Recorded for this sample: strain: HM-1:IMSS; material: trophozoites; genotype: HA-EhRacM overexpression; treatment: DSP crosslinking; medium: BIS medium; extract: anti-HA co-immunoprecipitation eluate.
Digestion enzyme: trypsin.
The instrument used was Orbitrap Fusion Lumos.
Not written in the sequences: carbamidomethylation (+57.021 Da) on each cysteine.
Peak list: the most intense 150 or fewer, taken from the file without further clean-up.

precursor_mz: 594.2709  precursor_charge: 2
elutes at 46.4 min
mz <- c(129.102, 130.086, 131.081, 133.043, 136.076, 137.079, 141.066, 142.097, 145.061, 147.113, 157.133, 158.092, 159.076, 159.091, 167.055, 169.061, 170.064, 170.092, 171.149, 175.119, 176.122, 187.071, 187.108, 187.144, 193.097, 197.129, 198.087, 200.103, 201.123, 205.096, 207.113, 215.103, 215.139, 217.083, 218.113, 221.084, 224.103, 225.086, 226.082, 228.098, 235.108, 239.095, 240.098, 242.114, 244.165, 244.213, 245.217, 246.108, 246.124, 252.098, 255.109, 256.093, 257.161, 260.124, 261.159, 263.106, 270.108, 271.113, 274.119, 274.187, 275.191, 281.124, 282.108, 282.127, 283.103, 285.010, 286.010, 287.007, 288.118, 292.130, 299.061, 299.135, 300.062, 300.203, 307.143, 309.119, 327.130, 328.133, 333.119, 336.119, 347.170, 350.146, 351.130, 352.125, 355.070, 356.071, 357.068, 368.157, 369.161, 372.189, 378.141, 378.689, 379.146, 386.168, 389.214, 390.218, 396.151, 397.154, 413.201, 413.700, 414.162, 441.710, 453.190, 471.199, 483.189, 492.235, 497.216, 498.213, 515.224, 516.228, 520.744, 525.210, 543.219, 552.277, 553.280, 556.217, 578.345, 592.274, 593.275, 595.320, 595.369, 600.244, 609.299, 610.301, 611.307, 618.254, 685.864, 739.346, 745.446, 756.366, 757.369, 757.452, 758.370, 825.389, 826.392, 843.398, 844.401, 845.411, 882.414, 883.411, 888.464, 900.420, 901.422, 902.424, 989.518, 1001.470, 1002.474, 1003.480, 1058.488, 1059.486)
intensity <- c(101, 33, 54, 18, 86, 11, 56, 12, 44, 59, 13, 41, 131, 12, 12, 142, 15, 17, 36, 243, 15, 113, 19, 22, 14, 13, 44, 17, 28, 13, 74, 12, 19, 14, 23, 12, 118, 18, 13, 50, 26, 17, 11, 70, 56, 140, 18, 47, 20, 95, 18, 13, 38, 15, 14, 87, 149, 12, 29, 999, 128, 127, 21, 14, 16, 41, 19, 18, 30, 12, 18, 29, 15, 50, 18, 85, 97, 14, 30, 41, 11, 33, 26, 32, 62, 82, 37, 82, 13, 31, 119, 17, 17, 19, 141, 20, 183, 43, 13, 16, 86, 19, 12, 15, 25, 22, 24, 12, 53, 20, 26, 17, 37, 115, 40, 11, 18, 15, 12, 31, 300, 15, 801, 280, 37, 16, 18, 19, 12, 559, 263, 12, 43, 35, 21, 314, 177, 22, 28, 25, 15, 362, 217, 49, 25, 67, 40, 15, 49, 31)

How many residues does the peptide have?
Number of residues: 11.

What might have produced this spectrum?
EGTGSFGYDVR [0.99]

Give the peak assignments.
274.187,y2
609.299,y5
756.366,y6
900.420,y8
843.398,y7
610.301,y5 isotope
757.369,y6 isotope
175.119,y1
901.422,y8 isotope
844.401,y7 isotope
270.108,b3-H2O
169.061,b2-H2O
389.214,y3
159.076,a2
275.191,y2 isotope
552.277,y4
187.071,b2
327.130,b4-H2O
136.076,immonium Y
414.162,b5-H2O
207.113,internal-SF-CO
1001.470,y9
228.098,internal-TGS-H2O
902.424,y8 2nd isotope
1058.488,y10
246.108,internal-TGS
145.061,internal-GS
758.370,y6 2nd isotope
336.119,internal-GYD
158.092,y1-NH3
553.280,y4 isotope
1002.474,y9 isotope
257.161,y2-NH3
611.307,y5 2nd isotope
825.389,y7-H2O
372.189,y3-NH3
1059.486,y10 isotope
288.118,b3
274.119,internal-GSF-H2O
882.414,y8-H2O
520.744,y10-H2O²⁺
235.108,internal-SF
483.189,internal-FGYD
883.411,y8-H2O isotope
845.411,y7 2nd isotope
492.235,y9-H2O²⁺
826.392,y7-H2O isotope
390.218,y3 isotope
441.710,y8-H2O²⁺
739.346,y6-NH3
187.108,internal-DV-CO
378.689,y6²⁺
618.254,b7-H2O
260.124,a3
176.122,y1 isotope
170.064,b2-H2O isotope
1003.480,y9 2nd isotope
592.274,y5-NH3
328.133,b4-H2O isotope
205.096,internal-FG
413.201,y7-H2O²⁺
271.113,b3-H2O isotope
215.103,internal-DV
292.130,internal-GSF
137.079,immonium Y isotope

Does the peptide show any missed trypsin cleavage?
No, none.

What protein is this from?
Chaperonin 1 60 kDa (EHI_178570, A0A8U0WP12), residues 476 to 486.